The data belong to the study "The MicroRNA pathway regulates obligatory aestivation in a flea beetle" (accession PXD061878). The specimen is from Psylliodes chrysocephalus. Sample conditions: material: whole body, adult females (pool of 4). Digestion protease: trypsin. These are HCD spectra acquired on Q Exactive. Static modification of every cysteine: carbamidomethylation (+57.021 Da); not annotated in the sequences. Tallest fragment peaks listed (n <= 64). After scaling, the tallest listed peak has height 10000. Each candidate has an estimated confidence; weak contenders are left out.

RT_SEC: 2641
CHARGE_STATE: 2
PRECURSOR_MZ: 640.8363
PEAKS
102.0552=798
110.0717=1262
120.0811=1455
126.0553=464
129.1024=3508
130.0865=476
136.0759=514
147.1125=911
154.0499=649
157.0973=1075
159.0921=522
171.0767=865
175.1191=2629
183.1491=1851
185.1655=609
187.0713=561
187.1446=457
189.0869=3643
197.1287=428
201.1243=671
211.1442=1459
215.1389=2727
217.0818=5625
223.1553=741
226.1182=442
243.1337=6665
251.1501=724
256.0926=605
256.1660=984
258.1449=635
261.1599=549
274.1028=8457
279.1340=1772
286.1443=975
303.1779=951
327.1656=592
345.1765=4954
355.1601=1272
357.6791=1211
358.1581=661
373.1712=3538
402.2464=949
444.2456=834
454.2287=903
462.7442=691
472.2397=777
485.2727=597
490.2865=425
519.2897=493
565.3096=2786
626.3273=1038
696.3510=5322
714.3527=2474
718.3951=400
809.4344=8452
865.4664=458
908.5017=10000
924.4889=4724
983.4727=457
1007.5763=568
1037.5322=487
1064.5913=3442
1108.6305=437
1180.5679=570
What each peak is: 175.12 y1+ | 303.18 y2+ | 402.25 y3+ | 565.31 y4+ | 696.35 y5+ | 809.43 y6+ | 908.50 y7+ | 1007.58 y8+ | 1064.59 y9+ | 217.08 b2+ | 274.10 b3+ | 373.17 b4+ | 472.24 b5+ | 256.09 b3-H2O+ | 355.16 b4-H2O+ | 454.23 b5-H2O+ | 189.09 a2+ | 345.18 a4+ | 444.25 a5+ | 129.10 int GV-CO | 157.10 int GV | 187.07 int EG | 256.17 int GVV | 102.06 immonium E | 136.08 immonium Y
Leading candidate: SEGVVLMYVQR
Confidence: 99%
Runners-up: -
PTMs: none | Elemental formula: C56H93N15O17S | Precursor mass error: -1.1 ppm | Intensity explained: 63% | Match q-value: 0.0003 | Protein's organism: Psylliodes chrysocephalus | Observed mass: 1279.658 Da | Order taken from the database: S1-E2